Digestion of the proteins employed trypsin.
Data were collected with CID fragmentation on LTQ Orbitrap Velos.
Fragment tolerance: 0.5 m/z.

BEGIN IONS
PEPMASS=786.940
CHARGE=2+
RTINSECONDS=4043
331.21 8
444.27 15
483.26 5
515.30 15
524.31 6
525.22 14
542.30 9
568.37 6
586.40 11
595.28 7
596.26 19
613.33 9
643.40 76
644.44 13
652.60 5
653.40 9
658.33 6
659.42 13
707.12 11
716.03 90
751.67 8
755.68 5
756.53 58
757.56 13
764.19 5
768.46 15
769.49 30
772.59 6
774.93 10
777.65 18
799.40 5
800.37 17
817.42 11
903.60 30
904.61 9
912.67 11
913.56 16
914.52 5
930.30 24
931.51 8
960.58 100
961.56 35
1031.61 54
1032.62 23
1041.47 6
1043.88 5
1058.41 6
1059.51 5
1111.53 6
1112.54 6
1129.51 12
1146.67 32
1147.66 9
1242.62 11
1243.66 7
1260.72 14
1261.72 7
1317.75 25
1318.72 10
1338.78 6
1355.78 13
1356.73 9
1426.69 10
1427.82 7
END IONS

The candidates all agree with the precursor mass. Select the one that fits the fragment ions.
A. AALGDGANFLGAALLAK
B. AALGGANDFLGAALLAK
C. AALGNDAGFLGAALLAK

It's C: AALGNDAGFLGAALLAK.

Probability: 0.99
Ion assignments:
| m/z | ion |
|---|---|
| 960.58 | y10 |
| 716.03 | y15^2+ |
| 643.40 | y7 |
| 756.53 | y8 |
| 1031.61 | y11 |
| 961.56 | y10 isotope |
| 1146.67 | y12 |
| 903.60 | y9 |
| 1317.75 | y14 |
| 1032.62 | y11 isotope |
| 596.26 | b7-NH3 |
| 800.37 | b9-NH3 |
| 515.30 | y5 |
| 444.27 | y4 |
| 1260.72 | y13 |
| 525.22 | b6-NH3 |
| 659.42 | y14^2+ |
| 757.56 | y8 isotope |
| 1355.78 | b15 |
| 644.44 | y7 isotope |
| 1129.51 | b13 |
| 586.40 | y6 |
| 817.42 | b9 |
| 1242.62 | b14 |
| 1426.69 | b16 |
| 1318.72 | y14 isotope |
| 1356.73 | b15 isotope |
| 613.33 | b7 |
| 904.61 | y9 isotope |
| 1147.66 | y12 isotope |
| 542.30 | b6 |
| 331.21 | y3 |
| 751.67 | y16^2+ |
| 1261.72 | y13 isotope |
| 595.28 | b7-H2O |
| 1427.82 | b16 isotope |
| 1338.78 | b15-NH3 |
| 1112.54 | b13-NH3 |
| 524.31 | b6-H2O |
| 1041.47 | b12-NH3 |
| 1058.41 | b12 |
| 1111.53 | b13-H2O |
| 568.37 | y6-H2O |
| 799.40 | b9-H2O |